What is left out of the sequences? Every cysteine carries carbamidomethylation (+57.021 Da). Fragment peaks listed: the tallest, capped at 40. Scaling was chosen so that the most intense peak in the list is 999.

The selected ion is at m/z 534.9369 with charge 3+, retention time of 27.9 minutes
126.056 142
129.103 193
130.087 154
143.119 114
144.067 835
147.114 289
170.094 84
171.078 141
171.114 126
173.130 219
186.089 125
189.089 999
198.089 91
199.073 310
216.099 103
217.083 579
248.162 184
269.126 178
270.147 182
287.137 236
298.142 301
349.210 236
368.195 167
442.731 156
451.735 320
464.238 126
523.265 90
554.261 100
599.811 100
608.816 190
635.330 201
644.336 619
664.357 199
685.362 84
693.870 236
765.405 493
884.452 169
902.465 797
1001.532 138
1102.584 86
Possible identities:
- DTVANTVHTTVDTTK, probability 0.99
Modified residues: none; Chemical formula: C66H111N19O27; Calculated monoisotopic mass: 1601.7897 Da; Share of listed intensity explained: 81%; From protein: Perilipin-4-like isoform X1 (LOC113502218, A0A7E5WFK9); Organism: Trichoplusia ni; Observed mass: 1601.789 Da; Order taken from the database: D1-T2, T10-V11
Peak annotations:
- 129.103: y1-H2O
- 130.087: y1-NH3
- 143.119: int VA-CO
- 147.114: y1
- 171.114: int VA
- 186.089: int AN
- 189.089: a2
- 198.089: int NT-H2O
- 199.073: b2-H2O
- 216.099: int NT
- 217.083: b2
- 248.162: y2
- 269.126: int ANT-H2O
- 287.137: int ANT
- 298.142: b3-H2O
- 349.210: y3
- 442.731: y8-H2O++
- 451.735: y8++
- 464.238: y4
- 599.811: y11-H2O++
- 608.816: y11++
- 635.330: y12-H2O++
- 644.336: y12++
- 664.357: y6
- 685.362: y13-NH3++
- 693.870: y13++
- 765.405: y7
- 884.452: y8-H2O
- 902.465: y8
- 1001.532: y9
- 1102.584: y10

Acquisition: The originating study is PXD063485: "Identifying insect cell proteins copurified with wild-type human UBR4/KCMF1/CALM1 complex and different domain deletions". Sample from Trichoplusia ni. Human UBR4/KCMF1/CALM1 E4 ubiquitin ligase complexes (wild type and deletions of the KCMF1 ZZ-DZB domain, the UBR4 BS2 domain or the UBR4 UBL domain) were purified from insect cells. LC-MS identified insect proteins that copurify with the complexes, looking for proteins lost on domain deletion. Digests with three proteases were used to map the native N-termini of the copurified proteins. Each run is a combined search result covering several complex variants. The sample: strain: High Five cells; material: purified recombinant human UBR4/KCMF1/CALM1 complex with copurified insect proteins; extract: HisTrap affinity and size-exclusion purification. Protein digestion was performed with trypsin. The mass spectrometer used was Orbitrap Exploris 480, with HCD as the fragmentation method.